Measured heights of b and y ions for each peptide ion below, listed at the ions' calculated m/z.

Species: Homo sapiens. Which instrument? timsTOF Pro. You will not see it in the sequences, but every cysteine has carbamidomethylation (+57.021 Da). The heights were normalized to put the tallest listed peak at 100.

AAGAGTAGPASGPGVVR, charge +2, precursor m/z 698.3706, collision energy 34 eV
271.14 74 b4
274.19 64 y2
429.21 49 b6
500.25 22 b7
557.27 45 b8
584.35 65 y6
671.38 100 y7
742.42 48 y8
812.39 46 b11
839.47 36 y9
896.49 99 y10
967.53 23 y11
1068.58 11 y12
1125.60 46 y13

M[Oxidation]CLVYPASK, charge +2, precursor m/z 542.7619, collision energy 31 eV
234.14 44 y2
305.18 24 y3
308.07 23 b2
402.23 100 y4
421.16 37 b3
520.23 16 b4
565.30 74 y5
664.37 86 y6
683.29 14 b5
777.45 15 y7
780.34 19 b6
851.38 23 b7
937.48 20 y8

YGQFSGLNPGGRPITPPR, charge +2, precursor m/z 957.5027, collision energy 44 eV
369.22 57 y3
470.27 78 y4
496.22 50 b4
583.36 100 y5
640.27 53 b6
680.41 28 y6
1047.61 11 y10

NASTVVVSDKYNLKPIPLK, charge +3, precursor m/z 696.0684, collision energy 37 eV
260.20 32 y2
273.12 26 b3
357.25 100 y3
374.17 21 b4
470.33 22 y4
473.24 17 b5
543.34 35 y9^2
567.39 5 y5
572.30 16 b6
607.39 18 y10^2
664.90 16 y11^2
671.37 11 b7
695.48 23 y6
696.36 13 b13^2
708.42 29 y12^2
757.95 35 y13^2
758.40 20 b8
807.48 29 y14^2
808.57 21 y7
857.02 36 y15^2
907.54 13 y16^2
922.61 15 y8
951.06 32 y17^2
986.58 21 y18^2
1085.67 34 y9
1213.77 9 y10
1328.79 24 y11
1415.83 25 y12

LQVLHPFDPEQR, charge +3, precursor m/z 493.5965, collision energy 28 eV
242.15 46 b2
303.18 65 y2
341.22 20 b3
432.22 46 y3
444.71 70 y7^2
513.24 88 y8^2
529.27 63 y4
619.32 54 y10^2
644.30 33 y5
683.35 49 y11^2
791.37 9 y6
888.42 100 y7
1025.48 20 y8

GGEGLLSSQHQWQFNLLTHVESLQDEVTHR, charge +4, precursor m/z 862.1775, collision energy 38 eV
244.09 56 b3
301.11 66 b4
312.18 70 y2
413.23 62 y3
414.20 48 b5
442.71 77 y7^2
512.29 51 y4
527.28 100 b6
547.76 51 b11^2
607.29 18 y10^2
614.31 50 b7
641.34 53 y5
656.83 35 y11^2
704.83 55 b13^2
725.36 43 y12^2
756.36 50 y6
775.88 60 y13^2
778.37 46 b14^2
829.41 41 b9
884.42 42 y7
888.97 58 y15^2
945.99 52 y16^2
966.46 30 b10
997.51 38 y8
999.00 55 b18^2
1019.52 51 y17^2
1083.55 22 y18^2
1084.54 49 y9
1176.59 47 y19^2
1181.58 47 b21^2
1213.58 18 y10
1225.10 53 b22^2
1240.62 32 y20^2
1280.60 65 b12
1312.65 20 y11

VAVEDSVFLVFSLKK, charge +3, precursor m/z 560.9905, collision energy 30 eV
275.21 53 y2
388.29 56 y3
475.32 32 y4
540.84 65 y9^2
601.28 32 b6
622.39 31 y5
700.35 14 b7
706.40 100 y12^2
721.46 68 y6
791.45 83 y14^2
834.54 66 y7
981.61 34 y8
1080.68 13 y9